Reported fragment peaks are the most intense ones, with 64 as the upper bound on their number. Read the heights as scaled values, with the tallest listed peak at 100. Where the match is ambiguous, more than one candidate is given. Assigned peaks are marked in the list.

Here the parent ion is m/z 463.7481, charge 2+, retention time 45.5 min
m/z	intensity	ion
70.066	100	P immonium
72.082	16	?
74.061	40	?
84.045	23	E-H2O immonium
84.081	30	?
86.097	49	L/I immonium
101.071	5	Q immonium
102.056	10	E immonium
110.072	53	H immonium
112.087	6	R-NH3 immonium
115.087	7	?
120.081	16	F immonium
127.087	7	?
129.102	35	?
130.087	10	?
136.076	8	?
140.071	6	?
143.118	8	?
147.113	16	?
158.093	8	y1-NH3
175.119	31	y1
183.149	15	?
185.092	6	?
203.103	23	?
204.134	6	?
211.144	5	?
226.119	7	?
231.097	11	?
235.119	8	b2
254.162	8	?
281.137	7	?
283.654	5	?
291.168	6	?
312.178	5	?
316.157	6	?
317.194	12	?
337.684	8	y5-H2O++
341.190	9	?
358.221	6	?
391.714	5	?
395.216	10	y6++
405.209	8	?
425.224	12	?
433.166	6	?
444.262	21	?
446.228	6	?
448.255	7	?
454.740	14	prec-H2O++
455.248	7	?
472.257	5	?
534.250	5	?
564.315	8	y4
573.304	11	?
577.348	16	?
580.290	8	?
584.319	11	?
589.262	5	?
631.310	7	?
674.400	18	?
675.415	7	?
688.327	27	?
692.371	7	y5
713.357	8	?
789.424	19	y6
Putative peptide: HPQLFER (confidence 0.95)
Elemental formula: C42H63N13O11
Calculated mass: 925.4770 Da
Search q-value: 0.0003
Protein: Chromodomain-helicase-DNA-binding protein 9 (CHD9, Q3L8U1)
Location: 1941-1947
Taxon: Homo sapiens
Measured neutral mass: 925.482 Da
Residues the ladder does not order: L4-E6

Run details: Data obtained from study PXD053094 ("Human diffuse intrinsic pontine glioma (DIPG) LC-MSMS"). Organism of origin: Homo sapiens. The sample: material: anti-Flag immunoprecipitate from whole-cell lysate; extract: Flag affinity pull-down, SDS-PAGE gel bands. Digestion enzyme: trypsin. Instrument used: Q Exactive HF. Fragmentation used: HCD.